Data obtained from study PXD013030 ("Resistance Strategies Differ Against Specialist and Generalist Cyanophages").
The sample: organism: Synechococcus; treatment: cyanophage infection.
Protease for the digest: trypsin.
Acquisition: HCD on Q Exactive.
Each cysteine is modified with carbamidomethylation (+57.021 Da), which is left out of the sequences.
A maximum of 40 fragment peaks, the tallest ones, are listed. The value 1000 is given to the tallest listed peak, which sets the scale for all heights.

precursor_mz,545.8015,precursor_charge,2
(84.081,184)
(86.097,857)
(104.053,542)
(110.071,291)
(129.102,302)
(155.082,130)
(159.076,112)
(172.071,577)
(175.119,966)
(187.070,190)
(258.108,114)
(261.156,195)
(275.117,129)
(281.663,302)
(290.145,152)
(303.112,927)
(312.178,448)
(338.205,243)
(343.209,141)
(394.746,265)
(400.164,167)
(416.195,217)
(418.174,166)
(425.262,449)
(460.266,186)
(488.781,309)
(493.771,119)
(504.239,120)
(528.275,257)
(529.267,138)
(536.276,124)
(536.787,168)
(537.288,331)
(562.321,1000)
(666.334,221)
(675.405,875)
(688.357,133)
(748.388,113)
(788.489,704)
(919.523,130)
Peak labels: 175.119 (y1 +R); 312.178 (y2 +H); 425.262 (y3 +I); 562.321 (y4 +H); 281.663 (y4++); 675.405 (y5 +L); 338.205 (y5++); 788.489 (y6 +L); 394.746 (y6++); 919.523 (y7 +M); 460.266 (y7++); 488.781 (y8++ +G); 172.071 (b2 +NG); 303.112 (b3 +M); 416.195 (b4 +L); 666.334 (b6 +LH); 275.117 (a3); 537.288 (precursor-NH3++); 86.097 (immonium L/I); 104.053 (immonium M); 110.071 (immonium H)
Top hit: NGMLLHIHR (prob. 0.99)
Formula: C47H79N17O11S; Calculated mass: 1089.5866 Da; Precursor mass error: +1.7 ppm; Explained intensity: 77%; Measured neutral mass: 1089.588 Da; Stretches of unproven order: none